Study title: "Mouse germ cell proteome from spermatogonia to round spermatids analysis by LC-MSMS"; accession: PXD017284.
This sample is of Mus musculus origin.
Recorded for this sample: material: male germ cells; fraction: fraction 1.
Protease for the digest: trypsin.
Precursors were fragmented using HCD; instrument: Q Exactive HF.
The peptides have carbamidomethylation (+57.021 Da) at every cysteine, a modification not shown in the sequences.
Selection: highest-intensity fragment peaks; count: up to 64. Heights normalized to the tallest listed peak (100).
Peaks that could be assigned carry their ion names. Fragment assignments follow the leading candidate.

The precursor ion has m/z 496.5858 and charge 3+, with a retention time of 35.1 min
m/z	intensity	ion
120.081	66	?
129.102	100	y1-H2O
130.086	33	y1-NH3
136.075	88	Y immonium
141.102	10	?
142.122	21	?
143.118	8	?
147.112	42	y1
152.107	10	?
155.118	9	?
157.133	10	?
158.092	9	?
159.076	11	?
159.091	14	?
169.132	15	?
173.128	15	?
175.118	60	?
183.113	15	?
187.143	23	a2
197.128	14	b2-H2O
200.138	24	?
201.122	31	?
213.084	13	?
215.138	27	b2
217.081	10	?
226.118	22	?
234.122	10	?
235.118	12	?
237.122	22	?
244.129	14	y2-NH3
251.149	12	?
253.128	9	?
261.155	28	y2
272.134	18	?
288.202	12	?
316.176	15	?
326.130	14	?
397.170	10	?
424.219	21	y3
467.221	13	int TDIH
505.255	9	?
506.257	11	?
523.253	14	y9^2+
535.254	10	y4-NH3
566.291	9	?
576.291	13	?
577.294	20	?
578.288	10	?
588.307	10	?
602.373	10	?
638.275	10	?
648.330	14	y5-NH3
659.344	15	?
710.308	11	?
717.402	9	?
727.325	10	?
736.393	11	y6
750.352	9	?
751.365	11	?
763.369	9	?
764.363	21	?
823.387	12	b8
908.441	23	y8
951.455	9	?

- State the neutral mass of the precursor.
  M = (m/z − 1.00728) × 3 = 1486.736 Da.

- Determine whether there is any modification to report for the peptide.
  Yes, this peptide carries deamidation on N7.

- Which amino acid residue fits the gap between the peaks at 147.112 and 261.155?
  The residue matching the gap of 114.043 is asparagine (N), residue mass 114.043.

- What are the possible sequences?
  LTDIHGN[Deamidated]ALQYNK
How sure: 0.95